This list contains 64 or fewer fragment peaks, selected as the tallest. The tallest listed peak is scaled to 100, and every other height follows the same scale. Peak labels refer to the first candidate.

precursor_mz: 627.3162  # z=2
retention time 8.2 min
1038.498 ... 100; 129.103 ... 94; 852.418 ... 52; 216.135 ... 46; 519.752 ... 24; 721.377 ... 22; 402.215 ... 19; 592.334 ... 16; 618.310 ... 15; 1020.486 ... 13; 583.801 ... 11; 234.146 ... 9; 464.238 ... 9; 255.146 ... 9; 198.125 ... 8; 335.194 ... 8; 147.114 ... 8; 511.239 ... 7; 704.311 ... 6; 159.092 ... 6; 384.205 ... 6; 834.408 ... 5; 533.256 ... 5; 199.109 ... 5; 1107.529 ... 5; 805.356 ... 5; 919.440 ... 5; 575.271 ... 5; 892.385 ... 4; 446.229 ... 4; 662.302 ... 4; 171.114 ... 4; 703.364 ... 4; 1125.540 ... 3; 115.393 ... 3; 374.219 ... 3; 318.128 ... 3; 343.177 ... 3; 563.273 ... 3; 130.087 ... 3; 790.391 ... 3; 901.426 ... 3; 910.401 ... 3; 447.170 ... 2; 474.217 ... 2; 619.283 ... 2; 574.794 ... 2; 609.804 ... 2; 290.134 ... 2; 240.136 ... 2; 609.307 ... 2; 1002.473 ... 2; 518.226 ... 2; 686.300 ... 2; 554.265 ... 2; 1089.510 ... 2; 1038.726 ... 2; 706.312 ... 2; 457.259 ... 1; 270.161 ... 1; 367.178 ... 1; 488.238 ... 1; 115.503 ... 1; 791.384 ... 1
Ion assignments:
y1 +K: 147.114
y2 +S: 234.146
y3 +T: 335.194
y4 +E: 464.238
y5 +K: 592.334
y6 +E: 721.377
y7 +M: 852.418
y8 +W: 1038.498
y8++: 519.752
y9++ +K: 583.801
b2 +SK: 216.135
b3 +W: 402.215
b4 +M: 533.256
b5 +E: 662.302
b6 +K: 790.391
b7 +E: 919.440
b8 +T: 1020.486
b9 +S: 1107.529
b9++: 554.265
y1-H2O: 129.103
y1-NH3: 130.087
y4-H2O: 446.229
y6-H2O: 703.364
y7-H2O: 834.408
y8-NH3++: 511.239
y9-H2O++: 574.794
b2-H2O: 198.125
b2-NH3: 199.109
b3-H2O: 384.205
b7-H2O: 901.426
b8-H2O: 1002.473
b9-H2O: 1089.510
a3: 374.219
precursor-H2O++: 618.310
internal WM-CO: 290.134
internal WM: 318.128
internal WME: 447.170
internal EKET: 488.238
internal KWME: 575.271
imm W: 159.092
Peptide call: SKWMEKETSK
Confidence in the match: very strong
Mods: none
Elemental formula: C54H88N14O18S
Precursor mass error: +4.5 ppm
Explained intensity: 89%
Bonds covered: 9 of 9
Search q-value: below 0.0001
Source protein: Glycolate oxidase, subunit GlcD (glcD, Q726S9)
Residues: 425-434
Species: Nitratidesulfovibrio vulgaris
Measured neutral mass: 1252.618 Da
Residues the ladder does not order: none

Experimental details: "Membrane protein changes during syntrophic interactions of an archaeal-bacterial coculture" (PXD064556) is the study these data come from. Organisms in this study: Nitratidesulfovibrio vulgaris str. Hildenborough and Methanococcus maripaludis S2. Conditions of this sample: material: whole cells; medium: CCMA medium, anaerobic, 37 °C; time: stationary phase. Peptides were generated by digestion with trypsin. MS instrument: Orbitrap Exploris 480 | fragmentation: HCD.